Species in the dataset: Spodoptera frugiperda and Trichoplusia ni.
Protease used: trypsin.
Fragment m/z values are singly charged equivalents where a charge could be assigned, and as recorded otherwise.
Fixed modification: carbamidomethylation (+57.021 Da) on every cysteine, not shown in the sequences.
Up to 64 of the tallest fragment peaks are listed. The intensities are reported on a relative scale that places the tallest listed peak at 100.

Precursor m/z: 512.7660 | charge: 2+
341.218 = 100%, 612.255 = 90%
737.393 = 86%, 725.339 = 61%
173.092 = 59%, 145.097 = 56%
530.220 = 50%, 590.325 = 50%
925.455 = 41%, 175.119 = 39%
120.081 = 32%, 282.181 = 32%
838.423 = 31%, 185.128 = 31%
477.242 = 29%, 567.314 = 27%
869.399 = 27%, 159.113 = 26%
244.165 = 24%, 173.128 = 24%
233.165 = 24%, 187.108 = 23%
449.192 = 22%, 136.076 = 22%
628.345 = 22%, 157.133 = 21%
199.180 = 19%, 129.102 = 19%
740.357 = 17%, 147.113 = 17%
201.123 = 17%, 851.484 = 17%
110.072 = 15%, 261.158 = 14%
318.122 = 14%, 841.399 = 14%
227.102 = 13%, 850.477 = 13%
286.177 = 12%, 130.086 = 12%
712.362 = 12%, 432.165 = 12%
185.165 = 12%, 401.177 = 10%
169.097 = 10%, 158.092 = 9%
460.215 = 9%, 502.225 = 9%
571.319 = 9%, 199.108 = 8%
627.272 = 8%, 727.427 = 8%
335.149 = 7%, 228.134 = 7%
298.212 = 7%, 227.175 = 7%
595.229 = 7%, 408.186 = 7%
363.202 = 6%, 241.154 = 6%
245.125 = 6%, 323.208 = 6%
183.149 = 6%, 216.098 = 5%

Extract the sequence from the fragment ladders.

The precursor m/z of 512.7660 at charge 2+ translates to a neutral mass of 1023.517 Da.

The y series goes from the C-terminus, and its starting value is water plus a proton (19.018):
y1 175.119: +156.101 = R
y2 335.149: +160.030 = C(+57.02)
y3 449.192: +114.043 = N
y4 612.255: +163.063 = Y
y5 725.339: +113.084 = L/I
y6 838.423: +113.084 = L/I
y7 925.455: +87.032 = S
The gap from the last y ion to the whole peptide (MH+) is 99.07, which corresponds to V

With a calculated mass of 1023.517 Da, VSLLYNCR is the matched peptide. The steps do not tell L from I, so the letters chosen there are not shown by the ladders.

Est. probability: 0.99
Assignments:
136.076 imm(Y)
158.092 y1-NH3
159.113 a2
169.097 b2-H2O
175.119 y1
187.108 b2
282.181 b3-H2O
318.122 y2-NH3
335.149 y2
432.165 y3-NH3
449.192 y3
595.229 y4-NH3
612.255 y4
725.339 y5
838.423 y6
925.455 y7